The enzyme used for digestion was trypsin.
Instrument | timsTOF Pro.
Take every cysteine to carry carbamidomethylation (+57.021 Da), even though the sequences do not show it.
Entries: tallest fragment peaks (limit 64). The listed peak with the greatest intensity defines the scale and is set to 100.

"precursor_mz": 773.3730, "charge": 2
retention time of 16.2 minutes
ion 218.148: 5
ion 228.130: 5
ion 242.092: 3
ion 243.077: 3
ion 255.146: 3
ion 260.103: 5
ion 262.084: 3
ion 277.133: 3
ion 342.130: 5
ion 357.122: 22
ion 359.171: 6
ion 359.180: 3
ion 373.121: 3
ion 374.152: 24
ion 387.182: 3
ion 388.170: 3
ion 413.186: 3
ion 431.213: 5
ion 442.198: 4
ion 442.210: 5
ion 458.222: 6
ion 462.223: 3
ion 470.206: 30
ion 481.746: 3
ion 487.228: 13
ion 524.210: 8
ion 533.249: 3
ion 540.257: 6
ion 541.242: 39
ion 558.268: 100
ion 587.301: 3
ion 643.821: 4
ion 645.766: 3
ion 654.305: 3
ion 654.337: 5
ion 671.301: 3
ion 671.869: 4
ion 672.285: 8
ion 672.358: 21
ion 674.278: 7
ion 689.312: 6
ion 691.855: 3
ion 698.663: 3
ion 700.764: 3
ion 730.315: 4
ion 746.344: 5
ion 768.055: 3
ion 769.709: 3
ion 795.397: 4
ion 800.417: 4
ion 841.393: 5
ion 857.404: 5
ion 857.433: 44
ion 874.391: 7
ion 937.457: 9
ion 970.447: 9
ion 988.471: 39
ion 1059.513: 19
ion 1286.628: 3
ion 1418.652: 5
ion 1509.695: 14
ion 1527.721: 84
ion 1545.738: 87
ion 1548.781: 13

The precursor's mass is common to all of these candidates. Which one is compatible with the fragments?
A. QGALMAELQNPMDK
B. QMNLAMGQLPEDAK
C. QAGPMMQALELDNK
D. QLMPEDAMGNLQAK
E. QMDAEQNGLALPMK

The answer is B, QMNLAMGQLPEDAK. In terms of matched b and y ions, the counts are 0 for A, 16 for B, 0 for C, 1 for D and 3 for E.

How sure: 99%
Ion assignments:
y2	218.148
y4	462.223
y6	672.358
y7	800.417
y8	857.433
y9	988.471
y10	1059.513
y12	1286.628
y12++	643.821
b2	260.103
b3	374.152
b4	487.228
b5	558.268
b6	689.312
b7	746.344
b8	874.391
y6-H2O	654.337
b2-H2O	242.092
b2-NH3	243.077
b3-NH3	357.122
b4-NH3	470.206
b5-H2O	540.257
b5-NH3	541.242
b6-H2O	671.301
b6-NH3	672.285
b9-NH3	970.447
prec	1545.738
int. PED	342.130
int. MNL	359.171